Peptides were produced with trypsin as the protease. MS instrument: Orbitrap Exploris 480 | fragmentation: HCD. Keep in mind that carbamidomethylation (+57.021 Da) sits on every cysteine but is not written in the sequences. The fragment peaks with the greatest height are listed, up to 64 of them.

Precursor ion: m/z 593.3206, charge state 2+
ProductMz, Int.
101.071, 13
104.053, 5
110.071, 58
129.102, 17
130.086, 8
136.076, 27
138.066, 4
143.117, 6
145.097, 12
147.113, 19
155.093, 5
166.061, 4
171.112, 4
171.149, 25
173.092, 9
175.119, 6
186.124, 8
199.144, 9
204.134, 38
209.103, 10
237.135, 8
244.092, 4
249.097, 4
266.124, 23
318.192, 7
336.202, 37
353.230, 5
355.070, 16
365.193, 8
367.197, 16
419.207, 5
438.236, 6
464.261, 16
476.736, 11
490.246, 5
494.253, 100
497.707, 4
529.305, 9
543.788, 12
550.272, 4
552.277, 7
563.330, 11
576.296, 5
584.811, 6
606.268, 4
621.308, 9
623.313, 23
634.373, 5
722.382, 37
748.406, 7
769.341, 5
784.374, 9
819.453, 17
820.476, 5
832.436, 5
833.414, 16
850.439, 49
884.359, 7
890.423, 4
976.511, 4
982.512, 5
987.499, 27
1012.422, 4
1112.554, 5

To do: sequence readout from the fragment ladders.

Taking the precursor at m/z 593.3206 with its charge of 2+, we get a neutral mass of 1184.627 Da.

y-ion ladder, read starting at the C-terminus, from H2O plus a proton (19.018):
y1 147.113: +128.095 = K
y2 204.134: +57.021 = G
y3 367.197: +163.063 = Y
y4 438.236: +71.039 = A
y5 552.277: +114.041 = N
y6 623.313: +71.036 = A
y7 722.382: +99.069 = V
y8 850.439: +128.057 = Q
y9 987.499: +137.060 = H
Step from the final y ion to the whole peptide (MH+): 198.13 = a mass that would fit V + V

In the b series, reading runs from the N-terminus and begins at a proton (1.007):
b2 199.144: +198.137 = a mass that would fit V + V
b3 336.202: +137.058 = H
b4 464.261: +128.059 = Q
b5 563.330: +99.069 = V
b6 634.373: +71.043 = A
b7 748.406: +114.033 = N
b8 819.453: +71.047 = A
b9 982.512: +163.059 = Y
From the final b ion to the whole peptide (MH+ minus water): 185.11 = a gap that fits G + K (order open)

The steps fix <198.137>HQVANAYGK, where a mass stands for residues that they leave open.

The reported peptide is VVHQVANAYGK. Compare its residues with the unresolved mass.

Gap 198.137 -> VV (198.137)
The peptide's calculated mass is 1184.630 Da.

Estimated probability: 99%
Fragment matches:
101.071,immonium Q
110.071,immonium H
129.102,y1-H2O
130.086,y1-NH3
136.076,immonium Y
143.117,int. VA-CO
147.113,y1
171.112,int. VA
171.149,a2
186.124,y2-H2O
199.144,b2
204.134,y2
237.135,int. VH
266.124,int. HQ
318.192,b3-H2O
336.202,b3
365.193,int. VHQ
367.197,y3
438.236,y4
464.261,b4
494.253,y9++
543.788,y10++
552.277,y5
563.330,b5
584.811,p-NH3++
623.313,y6
634.373,b6
722.382,y7
748.406,b7
819.453,b8
833.414,y8-NH3
850.439,y8
982.512,b9
987.499,y9